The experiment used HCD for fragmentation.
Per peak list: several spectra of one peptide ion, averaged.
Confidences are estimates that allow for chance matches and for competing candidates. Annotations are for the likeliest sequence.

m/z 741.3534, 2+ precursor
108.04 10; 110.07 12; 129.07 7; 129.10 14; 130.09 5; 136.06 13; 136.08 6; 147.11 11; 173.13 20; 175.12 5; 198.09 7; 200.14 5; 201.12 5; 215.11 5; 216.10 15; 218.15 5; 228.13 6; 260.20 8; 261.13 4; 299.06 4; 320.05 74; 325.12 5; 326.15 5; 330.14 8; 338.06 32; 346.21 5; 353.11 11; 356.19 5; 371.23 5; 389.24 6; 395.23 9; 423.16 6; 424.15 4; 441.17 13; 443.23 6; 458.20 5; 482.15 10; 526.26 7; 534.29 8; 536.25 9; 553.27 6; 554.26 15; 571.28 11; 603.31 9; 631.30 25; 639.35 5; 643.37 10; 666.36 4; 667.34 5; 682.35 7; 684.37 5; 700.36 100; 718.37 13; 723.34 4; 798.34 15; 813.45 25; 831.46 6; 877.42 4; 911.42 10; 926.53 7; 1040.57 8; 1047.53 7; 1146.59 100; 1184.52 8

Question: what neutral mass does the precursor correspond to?
1480.692 Da, calculated as (m/z − 1.00728) × 2.

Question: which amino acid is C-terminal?
Lysine, K.

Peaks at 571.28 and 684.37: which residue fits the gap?
The interval measures 113.09 and matches leucine or isoleucine (L/I), residue mass 113.08.

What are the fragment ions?
129.07 = b2, 129.10 = y1-H2O, 130.09 = y1-NH3, 147.11 = y1, 198.09 = b3-H2O, 200.14 = y2-H2O, 201.12 = y2-NH3, 216.10 = b3, 218.15 = y2, 326.15 = b4-H2O, 330.14 = internal SQN, 346.21 = y4, 356.19 = internal QNI, 441.17 = b5-NH3, 443.23 = internal SQNI, 458.20 = b5, 534.29 = y6, 553.27 = b6-H2O, 554.26 = b6-NH3, 571.28 = b6, 603.31 = y7-H3PO4, 666.36 = b7-H2O, 667.34 = b7-NH3, 684.37 = b7, 700.36 = y8-H3PO4, 798.34 = y8, 813.45 = y9-H3PO4, 911.42 = y9, 926.53 = y10-H3PO4, 1040.57 = y11-H3PO4

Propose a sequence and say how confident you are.
1. GASQNIIPS(+79.97)STGAAK (prob. 85%)
2. GASQNIIPSS(+79.97)TGAAK (prob. 5%)

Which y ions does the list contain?
y1, y2, y4, y6, y8 and y9.

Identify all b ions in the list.
b2, b3, b5, b6 and b7.